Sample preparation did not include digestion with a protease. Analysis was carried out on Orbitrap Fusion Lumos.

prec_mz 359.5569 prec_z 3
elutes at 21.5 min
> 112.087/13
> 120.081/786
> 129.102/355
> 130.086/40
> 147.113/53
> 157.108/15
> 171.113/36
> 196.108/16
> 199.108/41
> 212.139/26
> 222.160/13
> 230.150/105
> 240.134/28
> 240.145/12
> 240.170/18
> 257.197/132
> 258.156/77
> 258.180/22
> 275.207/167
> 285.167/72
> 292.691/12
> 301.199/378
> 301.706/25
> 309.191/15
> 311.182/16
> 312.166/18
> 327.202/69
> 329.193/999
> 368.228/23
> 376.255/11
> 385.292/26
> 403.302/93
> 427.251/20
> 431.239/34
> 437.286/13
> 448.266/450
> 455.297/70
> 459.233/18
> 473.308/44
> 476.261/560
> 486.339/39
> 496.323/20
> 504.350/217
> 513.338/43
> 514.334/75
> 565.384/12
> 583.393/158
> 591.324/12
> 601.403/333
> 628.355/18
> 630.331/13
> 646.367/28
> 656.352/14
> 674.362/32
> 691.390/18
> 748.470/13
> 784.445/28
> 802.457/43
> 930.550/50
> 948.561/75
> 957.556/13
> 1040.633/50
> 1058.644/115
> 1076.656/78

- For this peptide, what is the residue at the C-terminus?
  K = lysine.

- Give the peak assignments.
  y1 +K	147.113
y2 +K	275.207
y3 +K	403.302
y4 +T	504.350
y5 +P	601.403
y6 +F	748.470
b2 +RT	258.156
b3 +A	329.193
b4 +F	476.261
b6 +PT	674.362
b7 +K	802.457
b8 +K	930.550
y1-H2O	129.102
y1-NH3	130.086
y2-H2O	257.197
y2-NH3	258.180
y3-H2O	385.292
y4-H2O	486.339
y5-H2O	583.393
y5-NH3++	292.691
b2-H2O	240.145
b3-H2O	311.182
b3-NH3	312.166
b4-NH3	459.233
b6-H2O	656.352
b7-H2O	784.445
a3	301.199
a4	448.266
a6	646.367
precursor	1076.656
int PT-CO	171.113
int PT	199.108
int TK-H2O	212.139
int TK	230.150
int PTK-H2O	309.191
int PTK	327.202
int PTKK	455.297
Imm-R-NH3	112.087
Imm-F	120.081

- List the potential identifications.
  RTAFPTKKK
Chance of being right: 0.99

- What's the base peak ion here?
  Assignment for m/z 329.193: b3, i.e. the first 3 residues (RTA), charge 1+.

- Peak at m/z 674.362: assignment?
  That's b6 at m/z 674.362, in other words the first 6 residues (RTAFPT), charge 1+.

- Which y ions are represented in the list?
  y1, y2, y3, y4, y5 and y6.